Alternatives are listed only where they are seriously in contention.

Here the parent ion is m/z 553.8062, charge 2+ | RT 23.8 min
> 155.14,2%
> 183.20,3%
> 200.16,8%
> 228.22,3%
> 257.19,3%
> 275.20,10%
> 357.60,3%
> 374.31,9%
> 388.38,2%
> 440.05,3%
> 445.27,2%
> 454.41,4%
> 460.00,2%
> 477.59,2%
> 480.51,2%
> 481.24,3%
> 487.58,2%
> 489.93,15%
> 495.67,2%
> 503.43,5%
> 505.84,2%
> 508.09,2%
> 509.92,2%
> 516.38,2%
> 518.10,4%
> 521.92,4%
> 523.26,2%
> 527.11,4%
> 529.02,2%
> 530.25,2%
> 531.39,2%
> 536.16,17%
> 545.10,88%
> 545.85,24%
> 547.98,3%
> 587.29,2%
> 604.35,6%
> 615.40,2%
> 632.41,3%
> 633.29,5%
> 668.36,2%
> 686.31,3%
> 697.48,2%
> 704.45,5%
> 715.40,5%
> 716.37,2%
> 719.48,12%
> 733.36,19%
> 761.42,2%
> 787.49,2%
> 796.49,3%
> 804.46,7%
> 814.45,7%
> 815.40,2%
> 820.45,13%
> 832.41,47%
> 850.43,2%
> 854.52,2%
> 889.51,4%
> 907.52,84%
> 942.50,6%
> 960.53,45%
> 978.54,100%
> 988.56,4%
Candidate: KASTSEEVKK
Match confidence: 99%
Also possible: nothing close
Error: -0.1 ppm
Explained intensity: 79%
Bonds covered: 9 of 9
Order not fixed by the main ion series: none
Peak annotations:
> 155.14,2% ?
> 183.20,3% b2-NH3
> 200.16,8% b2
> 228.22,3% ?
> 257.19,3% y2-H2O
> 275.20,10% y2
> 357.60,3% ?
> 374.31,9% y3
> 388.38,2% ?
> 440.05,3% ?
> 445.27,2% ?
> 454.41,4% y8^2
> 460.00,2% ?
> 477.59,2% ?
> 480.51,2% ?
> 481.24,3% ?
> 487.58,2% ?
> 489.93,15% y9^2
> 495.67,2% ?
> 503.43,5% y4
> 505.84,2% ?
> 508.09,2% ?
> 509.92,2% ?
> 516.38,2% ?
> 518.10,4% ?
> 521.92,4% ?
> 523.26,2% ?
> 527.11,4% ?
> 529.02,2% ?
> 530.25,2% ?
> 531.39,2% ?
> 536.16,17% ?
> 545.10,88% prec-H2O^2
> 545.85,24% ?
> 547.98,3% ?
> 587.29,2% b6-NH3
> 604.35,6% b6
> 615.40,2% ?
> 632.41,3% y5
> 633.29,5% ?
> 668.36,2% ?
> 686.31,3% ?
> 697.48,2% ?
> 704.45,5% ?
> 715.40,5% b7-H2O
> 716.37,2% ?
> 719.48,12% y6
> 733.36,19% b7
> 761.42,2% ?
> 787.49,2% ?
> 796.49,3% ?
> 804.46,7% a8
> 814.45,7% b8-H2O
> 815.40,2% ?
> 820.45,13% y7
> 832.41,47% b8
> 850.43,2% ?
> 854.52,2% ?
> 889.51,4% y8-H2O
> 907.52,84% y8
> 942.50,6% b9-H2O
> 960.53,45% b9
> 978.54,100% y9
> 988.56,4% ?

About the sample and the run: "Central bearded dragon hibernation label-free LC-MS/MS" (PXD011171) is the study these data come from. Material from Pogona vitticeps was analysed. The sample was digested using trypsin. Instrument of acquisition: Orbitrap Fusion Lumos. Fragment masses are of low resolution, good to about 0.5 m/z.